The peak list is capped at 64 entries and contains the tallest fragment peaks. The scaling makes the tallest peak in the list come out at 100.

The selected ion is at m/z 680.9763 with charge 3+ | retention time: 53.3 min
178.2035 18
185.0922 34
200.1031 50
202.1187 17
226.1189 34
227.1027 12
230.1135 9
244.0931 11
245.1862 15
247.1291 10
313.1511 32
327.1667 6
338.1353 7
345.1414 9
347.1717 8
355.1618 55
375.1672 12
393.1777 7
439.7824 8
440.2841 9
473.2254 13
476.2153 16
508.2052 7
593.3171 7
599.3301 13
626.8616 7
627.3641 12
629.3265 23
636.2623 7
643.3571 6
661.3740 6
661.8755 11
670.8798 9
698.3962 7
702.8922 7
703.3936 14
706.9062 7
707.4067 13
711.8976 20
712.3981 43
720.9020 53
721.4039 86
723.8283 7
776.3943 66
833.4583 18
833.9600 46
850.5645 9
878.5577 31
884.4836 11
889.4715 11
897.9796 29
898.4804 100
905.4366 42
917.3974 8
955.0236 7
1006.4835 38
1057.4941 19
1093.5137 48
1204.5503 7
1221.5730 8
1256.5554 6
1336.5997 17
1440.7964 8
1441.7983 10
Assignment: (ac)-AAQYTQDQSTEFRPELD
Certainty: very high
Elemental formula: C87H129N23O34 | Mass error: -0.1 ppm | Protein: Dehydrin (LOC112282923, A9U2L3) | Protein's organism: Physcomitrium patens | Residues the ladder does not order: A1-A2, T5-Q6, P14-E15, L16-D17
Matched peaks:
178.2035 18 unknown
185.0922 34 b2+
200.1031 50 unknown
202.1187 17 unknown
226.1189 34 unknown
227.1027 12 unknown
230.1135 9 unknown
244.0931 11 unknown
245.1862 15 unknown
247.1291 10 y2+
313.1511 32 b3+
327.1667 6 unknown
338.1353 7 unknown
345.1414 9 internal TQD
347.1717 8 unknown
355.1618 55 unknown
375.1672 12 internal QYT-H2O
393.1777 7 internal QYT
439.7824 8 unknown
440.2841 9 unknown
473.2254 13 y4+
476.2153 16 b4+
508.2052 7 internal YTQD
593.3171 7 unknown
599.3301 13 unknown
626.8616 7 unknown
627.3641 12 unknown
629.3265 23 y5+
636.2623 7 unknown
643.3571 6 unknown
661.3740 6 unknown
661.8755 11 unknown
670.8798 9 unknown
698.3962 7 unknown
702.8922 7 unknown
703.3936 14 unknown
706.9062 7 unknown
707.4067 13 unknown
711.8976 20 unknown
712.3981 43 unknown
720.9020 53 unknown
721.4039 86 unknown
723.8283 7 y12-H2O++
776.3943 66 y6+
833.4583 18 unknown
833.9600 46 unknown
850.5645 9 unknown
878.5577 31 unknown
884.4836 11 unknown
889.4715 11 unknown
897.9796 29 unknown
898.4804 100 unknown
905.4366 42 y7+
917.3974 8 unknown
955.0236 7 unknown
1006.4835 38 y8+
1057.4941 19 unknown
1093.5137 48 y9+
1204.5503 7 y10-NH3+
1221.5730 8 y10+
1256.5554 6 unknown
1336.5997 17 y11+
1440.7964 8 unknown
1441.7983 10 unknown

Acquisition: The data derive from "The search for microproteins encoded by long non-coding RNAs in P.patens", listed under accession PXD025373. Source organism: Physcomitrium patens. Peptidomic mass spectrometry of the moss Physcomitrella patens was used to validate translation of small open reading frames predicted in long non-coding RNAs. Experimental condition: material: gametophore; extract: endogenous peptides. Note that the peptides were measured with no protease digestion. Instrument: Q Exactive HF (fragmentation by HCD).